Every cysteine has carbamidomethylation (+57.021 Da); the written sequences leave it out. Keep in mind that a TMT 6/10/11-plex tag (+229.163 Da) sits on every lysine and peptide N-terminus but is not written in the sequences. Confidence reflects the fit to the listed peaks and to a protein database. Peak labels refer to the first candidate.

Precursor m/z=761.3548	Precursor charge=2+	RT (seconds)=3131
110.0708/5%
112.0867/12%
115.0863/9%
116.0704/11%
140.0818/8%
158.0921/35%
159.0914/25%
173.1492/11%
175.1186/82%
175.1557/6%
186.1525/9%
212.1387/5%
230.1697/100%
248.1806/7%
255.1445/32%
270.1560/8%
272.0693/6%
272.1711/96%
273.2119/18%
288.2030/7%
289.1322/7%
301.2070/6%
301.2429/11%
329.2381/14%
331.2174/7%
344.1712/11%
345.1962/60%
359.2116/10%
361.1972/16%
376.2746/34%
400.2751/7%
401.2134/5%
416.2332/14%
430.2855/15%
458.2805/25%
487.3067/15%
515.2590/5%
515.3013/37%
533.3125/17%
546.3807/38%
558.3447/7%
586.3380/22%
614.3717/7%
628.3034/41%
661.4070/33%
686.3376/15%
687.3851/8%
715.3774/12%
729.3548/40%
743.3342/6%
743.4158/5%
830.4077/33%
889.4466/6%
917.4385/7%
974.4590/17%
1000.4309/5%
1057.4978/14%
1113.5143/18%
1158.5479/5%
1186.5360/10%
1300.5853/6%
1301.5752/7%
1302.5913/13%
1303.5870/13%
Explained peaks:
tag ion 230.1697
y2 272.1711
y1 175.1186
b1 345.1962
y6-CH4SO 628.3034
parent-CH4SO++ 729.3548
y1-NH3 158.0921
b5 830.4077
y2-NH3 255.1445
b2 458.2805
b3 586.3380
y10-CH4SO 1113.5143
b7 974.4590
a2 430.2855
b8-CH4SO 1057.4978
Imm-R-NH3 112.0867
b4 715.3774
b9-CH4SO 1186.5360
a4 687.3851
b6 917.4385
a3 558.3447
a6 889.4466
y7-CH4SO 743.3342
y3 401.2134
y9-CH4SO 1000.4309
Putative peptide: DIQEDSGM[Oxidation]EPR
Confidence: 99%
Close rivals: none in contention
Mods: oxidation on M8 | Monoisotopic mass: 1520.6980 Da | Mass error: -1.9 ppm | Matched intensity: 59% | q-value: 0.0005 | Protein: CAAX prenyl protease 1 homolog (ZMPSTE24, O75844) | Measured neutral mass: 1520.695 Da | Order not shown by the fragments: none

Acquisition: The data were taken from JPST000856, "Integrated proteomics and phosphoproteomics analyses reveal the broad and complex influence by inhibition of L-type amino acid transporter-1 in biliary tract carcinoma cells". The sample was sourced from Homo sapiens. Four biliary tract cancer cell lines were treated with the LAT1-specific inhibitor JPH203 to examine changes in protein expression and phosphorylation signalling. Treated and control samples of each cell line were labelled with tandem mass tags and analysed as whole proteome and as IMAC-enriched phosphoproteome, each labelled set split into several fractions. Proteins were digested with trypsin. Mass spectrometer used: Q Exactive.